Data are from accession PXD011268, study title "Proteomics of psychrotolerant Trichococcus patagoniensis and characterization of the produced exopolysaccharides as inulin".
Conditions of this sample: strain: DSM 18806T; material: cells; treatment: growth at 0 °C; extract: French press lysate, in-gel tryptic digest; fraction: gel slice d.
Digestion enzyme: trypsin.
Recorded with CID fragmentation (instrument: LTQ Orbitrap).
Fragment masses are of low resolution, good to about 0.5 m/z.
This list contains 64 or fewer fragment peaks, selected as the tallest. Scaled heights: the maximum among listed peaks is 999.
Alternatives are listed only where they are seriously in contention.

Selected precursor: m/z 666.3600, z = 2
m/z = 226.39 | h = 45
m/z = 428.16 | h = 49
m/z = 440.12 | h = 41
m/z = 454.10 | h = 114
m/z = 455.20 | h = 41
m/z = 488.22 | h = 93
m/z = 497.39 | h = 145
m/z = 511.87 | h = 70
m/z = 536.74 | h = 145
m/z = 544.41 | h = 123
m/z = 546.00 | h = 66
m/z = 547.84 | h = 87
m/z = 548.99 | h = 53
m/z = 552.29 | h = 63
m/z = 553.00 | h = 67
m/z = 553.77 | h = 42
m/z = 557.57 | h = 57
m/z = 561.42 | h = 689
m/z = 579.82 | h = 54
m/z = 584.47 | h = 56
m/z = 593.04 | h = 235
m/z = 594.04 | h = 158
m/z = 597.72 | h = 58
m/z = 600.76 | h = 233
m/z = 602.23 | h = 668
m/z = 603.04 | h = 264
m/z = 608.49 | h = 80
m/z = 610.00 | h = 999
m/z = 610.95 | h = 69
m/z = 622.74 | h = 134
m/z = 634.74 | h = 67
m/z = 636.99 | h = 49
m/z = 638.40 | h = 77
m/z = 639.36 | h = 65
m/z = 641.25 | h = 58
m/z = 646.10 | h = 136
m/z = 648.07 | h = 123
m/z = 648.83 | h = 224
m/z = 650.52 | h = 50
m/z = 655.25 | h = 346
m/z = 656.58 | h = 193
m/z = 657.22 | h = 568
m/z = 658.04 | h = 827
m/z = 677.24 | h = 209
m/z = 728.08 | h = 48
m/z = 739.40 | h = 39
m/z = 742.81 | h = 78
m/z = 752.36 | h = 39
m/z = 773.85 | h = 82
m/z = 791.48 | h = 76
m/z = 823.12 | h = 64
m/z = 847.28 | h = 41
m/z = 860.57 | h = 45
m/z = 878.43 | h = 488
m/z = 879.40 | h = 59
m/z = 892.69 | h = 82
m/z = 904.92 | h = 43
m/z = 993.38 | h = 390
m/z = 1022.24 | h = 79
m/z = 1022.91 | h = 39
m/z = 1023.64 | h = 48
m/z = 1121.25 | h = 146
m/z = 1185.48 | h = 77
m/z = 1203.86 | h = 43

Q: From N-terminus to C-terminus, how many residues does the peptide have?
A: Peptide length = 11 residues.

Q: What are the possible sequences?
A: {"LPKDSNPNRYK": 0.99}

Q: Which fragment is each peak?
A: 677.24 y5, 791.48 y6, 878.43 y7, 993.38 y8, 497.39 y8^2, 1121.25 y9, 561.42 y9^2, 610.00 y10^2, 454.10 b4, 655.25 b6, 752.36 b7, 1185.48 b10, 488.22 y8-18^2, 600.76 y10-18^2, 657.22 parent-18^2, 455.20 b4 M+1, 879.40 y7 M+1

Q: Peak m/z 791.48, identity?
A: Ion: y6. m/z: 791.48. Corresponds to the last 6 residues (NPNRYK), charge 1+.

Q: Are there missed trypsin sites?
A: 2, after K3 and R9.

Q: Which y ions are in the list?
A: y5, y6, y7, y8, y9 and y10.